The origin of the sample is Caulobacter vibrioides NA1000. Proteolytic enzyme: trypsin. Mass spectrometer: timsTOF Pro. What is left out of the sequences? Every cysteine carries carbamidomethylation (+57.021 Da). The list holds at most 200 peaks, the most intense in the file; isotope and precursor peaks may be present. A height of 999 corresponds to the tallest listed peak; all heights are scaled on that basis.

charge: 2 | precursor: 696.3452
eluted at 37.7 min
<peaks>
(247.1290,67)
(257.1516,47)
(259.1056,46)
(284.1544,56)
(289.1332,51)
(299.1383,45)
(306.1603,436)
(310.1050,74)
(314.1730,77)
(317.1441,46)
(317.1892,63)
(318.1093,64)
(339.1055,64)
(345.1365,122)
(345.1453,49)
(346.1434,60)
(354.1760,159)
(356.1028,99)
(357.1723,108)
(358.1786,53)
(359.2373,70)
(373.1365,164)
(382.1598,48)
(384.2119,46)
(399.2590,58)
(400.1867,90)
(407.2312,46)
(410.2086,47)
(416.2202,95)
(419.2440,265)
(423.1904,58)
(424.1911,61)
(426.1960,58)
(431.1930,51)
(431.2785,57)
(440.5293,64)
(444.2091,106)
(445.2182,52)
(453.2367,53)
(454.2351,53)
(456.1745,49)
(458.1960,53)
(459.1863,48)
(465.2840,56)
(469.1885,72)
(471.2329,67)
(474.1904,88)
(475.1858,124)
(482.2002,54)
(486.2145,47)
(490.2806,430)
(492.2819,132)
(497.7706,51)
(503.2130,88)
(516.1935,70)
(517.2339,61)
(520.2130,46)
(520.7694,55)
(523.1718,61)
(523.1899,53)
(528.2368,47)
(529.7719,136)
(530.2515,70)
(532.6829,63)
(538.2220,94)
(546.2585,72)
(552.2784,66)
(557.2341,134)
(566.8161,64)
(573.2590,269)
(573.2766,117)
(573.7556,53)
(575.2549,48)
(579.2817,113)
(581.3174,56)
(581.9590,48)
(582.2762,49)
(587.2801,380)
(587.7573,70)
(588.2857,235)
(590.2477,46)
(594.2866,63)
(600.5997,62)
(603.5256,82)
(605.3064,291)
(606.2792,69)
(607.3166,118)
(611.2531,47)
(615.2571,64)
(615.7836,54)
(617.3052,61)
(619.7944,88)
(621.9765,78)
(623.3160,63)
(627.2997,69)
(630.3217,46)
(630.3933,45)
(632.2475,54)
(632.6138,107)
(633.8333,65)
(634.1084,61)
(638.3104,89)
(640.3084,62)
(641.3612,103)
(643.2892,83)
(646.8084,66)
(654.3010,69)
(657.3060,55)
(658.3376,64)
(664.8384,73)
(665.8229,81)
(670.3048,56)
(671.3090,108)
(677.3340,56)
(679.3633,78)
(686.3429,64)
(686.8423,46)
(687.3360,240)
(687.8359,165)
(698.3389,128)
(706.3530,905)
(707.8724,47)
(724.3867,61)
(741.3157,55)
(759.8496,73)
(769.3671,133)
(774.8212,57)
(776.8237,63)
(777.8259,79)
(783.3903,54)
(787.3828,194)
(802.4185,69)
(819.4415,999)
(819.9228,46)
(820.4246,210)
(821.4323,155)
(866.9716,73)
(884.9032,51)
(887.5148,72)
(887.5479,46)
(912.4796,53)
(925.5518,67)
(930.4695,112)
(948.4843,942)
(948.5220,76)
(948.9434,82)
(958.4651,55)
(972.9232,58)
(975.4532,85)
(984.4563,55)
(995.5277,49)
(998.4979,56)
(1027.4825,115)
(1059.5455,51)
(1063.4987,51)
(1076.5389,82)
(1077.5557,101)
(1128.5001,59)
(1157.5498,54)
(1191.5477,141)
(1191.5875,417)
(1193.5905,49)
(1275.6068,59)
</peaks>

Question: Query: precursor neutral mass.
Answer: (m/z − 1.00728) × 2 = 1390.676 Da.

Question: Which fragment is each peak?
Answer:
306.1603	y(2)
419.2440	y(3)
490.2806	y(4)
605.3064	y(5)
706.3530	y(6)
819.4415	y(7)
948.4843	y(8)
1076.5389	y(9)
646.8084	y(11)^2+
444.2091	b(4)
573.2590	b(5)
686.3429	b(6)
787.3828	b(7)
289.1332	y(2)-NH3
802.4185	y(7)-NH3
930.4695	y(8)-H2O
529.7719	y(9)-H2O^2+
587.2801	y(10)-H2O^2+
1275.6068	y(11)-NH3
426.1960	b(4)-H2O
769.3671	b(7)-H2O
658.3376	a(6)
687.3360	precursor-H2O^2+
373.1365	internal DQE
431.1930	internal DAIM
687.8359	precursor-H2O^2+ iso1

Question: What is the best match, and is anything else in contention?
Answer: VTDQELTDAIMR (almost certain, 99%)

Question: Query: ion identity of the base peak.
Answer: You are looking at y(7) at m/z 819.4415, which corresponds to the last 7 residues (LTDAIMR), charge 1+.

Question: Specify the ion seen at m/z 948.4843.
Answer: It is y(8) at m/z 948.4843: the last 8 residues (ELTDAIMR), charge 1+.

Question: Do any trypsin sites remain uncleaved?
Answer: There are none.